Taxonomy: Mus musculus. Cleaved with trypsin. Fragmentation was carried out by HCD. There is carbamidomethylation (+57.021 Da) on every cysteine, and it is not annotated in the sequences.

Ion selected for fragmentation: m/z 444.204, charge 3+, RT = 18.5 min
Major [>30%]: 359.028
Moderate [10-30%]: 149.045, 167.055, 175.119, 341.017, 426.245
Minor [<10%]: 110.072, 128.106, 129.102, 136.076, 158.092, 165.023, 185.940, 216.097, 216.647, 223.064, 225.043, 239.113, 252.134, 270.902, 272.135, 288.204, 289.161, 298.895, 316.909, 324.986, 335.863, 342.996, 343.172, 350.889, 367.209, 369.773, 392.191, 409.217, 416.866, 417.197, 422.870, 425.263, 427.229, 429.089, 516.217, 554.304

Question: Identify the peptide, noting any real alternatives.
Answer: HTNYNM[Oxidation]EHIR (confident, 99%)

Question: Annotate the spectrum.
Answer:
immonium H: 110.07
immonium Y: 136.08
y1-NH3: 158.09
y1: 175.12
b2: 239.11
y2: 288.20
parent-CH4SO 3+: 422.87
y3: 425.26
b4: 516.22
y4: 554.30

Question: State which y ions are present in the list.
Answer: y1, y2, y3 and y4.